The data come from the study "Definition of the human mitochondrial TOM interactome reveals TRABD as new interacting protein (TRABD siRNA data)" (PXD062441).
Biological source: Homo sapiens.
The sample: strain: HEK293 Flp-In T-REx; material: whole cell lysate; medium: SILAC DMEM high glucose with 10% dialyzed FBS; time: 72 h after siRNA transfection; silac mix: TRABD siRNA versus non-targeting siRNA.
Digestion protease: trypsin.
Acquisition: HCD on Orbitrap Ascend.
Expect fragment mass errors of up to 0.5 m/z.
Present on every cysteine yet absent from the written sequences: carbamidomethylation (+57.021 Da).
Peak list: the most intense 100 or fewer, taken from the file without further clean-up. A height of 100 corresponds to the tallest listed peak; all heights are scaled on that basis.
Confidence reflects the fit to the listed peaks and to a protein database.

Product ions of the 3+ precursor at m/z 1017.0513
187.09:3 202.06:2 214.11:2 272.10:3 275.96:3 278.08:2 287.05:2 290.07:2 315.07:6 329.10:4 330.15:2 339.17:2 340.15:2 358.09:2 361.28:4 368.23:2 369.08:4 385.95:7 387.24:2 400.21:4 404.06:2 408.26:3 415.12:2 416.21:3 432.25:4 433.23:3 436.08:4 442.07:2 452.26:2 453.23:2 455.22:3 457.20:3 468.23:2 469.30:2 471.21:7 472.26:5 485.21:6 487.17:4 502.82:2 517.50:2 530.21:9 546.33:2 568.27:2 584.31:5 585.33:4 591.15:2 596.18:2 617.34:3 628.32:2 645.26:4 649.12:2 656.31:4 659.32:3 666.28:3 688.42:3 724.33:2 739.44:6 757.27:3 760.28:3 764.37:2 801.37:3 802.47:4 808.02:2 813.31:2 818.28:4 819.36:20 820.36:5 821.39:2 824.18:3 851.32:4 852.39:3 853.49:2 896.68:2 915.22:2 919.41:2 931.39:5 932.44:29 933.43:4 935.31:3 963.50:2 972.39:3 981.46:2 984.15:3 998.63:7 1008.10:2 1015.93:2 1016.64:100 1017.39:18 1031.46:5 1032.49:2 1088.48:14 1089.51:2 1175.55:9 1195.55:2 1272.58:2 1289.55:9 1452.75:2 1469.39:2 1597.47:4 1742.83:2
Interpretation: VNDGVCDCCDGTDEYNSGVICENTCK[Label:13C(6)15N(2)] (99%)
Modified residues: a heavy SILAC label on K26 | Elemental formula: C110[13C]6H181N33[15N]2O51S5 | Theoretical neutral mass: 3048.1391 Da | Share of listed intensity explained: 35% | Cleavages seen: 16 of 25 | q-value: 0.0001 | Order not shown by the fragments: V1-N2, G4-V5, C8-E14, C25-K26
Peaks accounted for: 214.11 [b2] | 315.07 [y2] | 329.10 [b3] | 368.23 [b4-H2O] | 369.08 [b4-NH3] | 416.21 [y3] | 457.20 [a5] | 468.23 [b5-NH3] | 485.21 [b5] | 530.21 [y4] | 628.32 [b6-NH3] | 645.26 [b6] | 659.32 [y5] | 760.28 [b7] | 801.37 [y6-H2O] | 819.36 [y6] | 820.36 [y6 iso1] | 932.44 [y7] | 933.43 [y7 iso1] | 972.39 [b17-H2O²⁺] | 981.46 [b17²⁺] | 1031.46 [y8] | 1032.49 [y8 iso1] | 1088.48 [y9] | 1089.51 [y9 iso1] | 1175.55 [y10] | 1272.58 [y11-NH3] | 1289.55 [y11] | 1452.75 [y12] | 1597.47 [b14]